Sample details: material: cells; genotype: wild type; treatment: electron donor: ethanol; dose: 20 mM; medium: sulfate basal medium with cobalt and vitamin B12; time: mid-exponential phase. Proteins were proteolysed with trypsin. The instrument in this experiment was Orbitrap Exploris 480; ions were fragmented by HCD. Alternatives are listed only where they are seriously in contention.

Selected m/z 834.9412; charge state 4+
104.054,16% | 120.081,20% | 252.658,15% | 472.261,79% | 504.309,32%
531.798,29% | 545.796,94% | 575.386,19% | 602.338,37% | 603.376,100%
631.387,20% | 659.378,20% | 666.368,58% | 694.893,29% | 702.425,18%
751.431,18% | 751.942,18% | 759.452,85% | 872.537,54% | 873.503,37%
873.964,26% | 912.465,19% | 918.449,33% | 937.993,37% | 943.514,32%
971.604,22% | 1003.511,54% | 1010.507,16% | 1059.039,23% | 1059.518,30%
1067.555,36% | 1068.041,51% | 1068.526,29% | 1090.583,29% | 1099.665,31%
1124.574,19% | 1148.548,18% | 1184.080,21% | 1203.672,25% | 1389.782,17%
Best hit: RLPHVPDGAFIQMEDEIASMGAVIGASLAGRK
Estimated probability: 0.99
Calculated monoisotopic mass: 3335.7119 Da; Cleavages seen: 16 of 31; From protein: 2-oxoacid:acceptor oxidoreductase subunit alpha (C3Y92_08655, A0A4P6HJK0); Observed mass: 3335.736 Da; Residues the ladder does not order: R1-H4, P6-A9, E14-E16, S19-M20, G21-A22, S27-K32
Fragment matches:
603.376 → b(5)
545.796 → b(10)²⁺
759.452 → y(8)
472.261 → b(9)²⁺
666.368 → b(12)²⁺
872.537 → y(9)
1003.511 → y(20)²⁺
937.993 → y(19)²⁺
602.338 → b(11)²⁺
918.449 → b(16)²⁺
504.309 → b(4)
943.514 → b(9)
1099.665 → y(12)
694.893 → y(15)²⁺
1090.583 → b(10)
1203.672 → b(11)
1059.039 → y(21)-NH3²⁺
971.604 → y(10)
631.387 → y(6)
659.378 → y(14)²⁺
120.081 → immonium F
702.425 → y(7)
751.431 → y(16)²⁺
1010.507 → b(18)²⁺
104.054 → immonium M
252.658 → b(4)²⁺